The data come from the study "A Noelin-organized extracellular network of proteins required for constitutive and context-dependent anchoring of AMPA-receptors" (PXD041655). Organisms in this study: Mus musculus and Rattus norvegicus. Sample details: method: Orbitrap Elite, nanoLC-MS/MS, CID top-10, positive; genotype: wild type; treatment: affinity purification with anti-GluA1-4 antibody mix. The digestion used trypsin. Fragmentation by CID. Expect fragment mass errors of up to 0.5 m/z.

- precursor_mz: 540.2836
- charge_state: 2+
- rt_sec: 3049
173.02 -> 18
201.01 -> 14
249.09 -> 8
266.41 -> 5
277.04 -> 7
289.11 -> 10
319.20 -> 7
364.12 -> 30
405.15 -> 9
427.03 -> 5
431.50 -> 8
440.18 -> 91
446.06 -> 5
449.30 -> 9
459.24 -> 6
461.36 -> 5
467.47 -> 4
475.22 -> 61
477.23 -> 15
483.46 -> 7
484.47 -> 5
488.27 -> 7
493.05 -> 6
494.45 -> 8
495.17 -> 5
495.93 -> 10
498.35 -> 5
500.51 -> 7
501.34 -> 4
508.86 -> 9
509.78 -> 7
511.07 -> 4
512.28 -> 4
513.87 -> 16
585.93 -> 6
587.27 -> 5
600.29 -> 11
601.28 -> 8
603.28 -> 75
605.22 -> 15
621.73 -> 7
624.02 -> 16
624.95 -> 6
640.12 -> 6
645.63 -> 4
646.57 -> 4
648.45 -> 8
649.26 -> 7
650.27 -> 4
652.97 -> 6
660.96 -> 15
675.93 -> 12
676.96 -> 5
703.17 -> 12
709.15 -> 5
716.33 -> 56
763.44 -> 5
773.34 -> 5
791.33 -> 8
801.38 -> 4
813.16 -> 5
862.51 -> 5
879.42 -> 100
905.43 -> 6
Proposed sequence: SIYLQWNR
Confidence in the match: 0.99
Modified residues: none; Elemental formula: C50H74N14O13; Error: -3.1 ppm; Backbone bonds with an ion: 6 of 7; Residues whose order the peaks leave open: S1-I2
What each peak is:
mz,ion
173.02,a2
201.01,b2
289.11,y2
364.12,b3
440.18,y6++
459.24,b4-H2O
475.22,y3
477.23,b4
587.27,b5-H2O
603.28,y4
605.22,b5
716.33,y5
773.34,b6-H2O
791.33,b6
879.42,y6
905.43,b7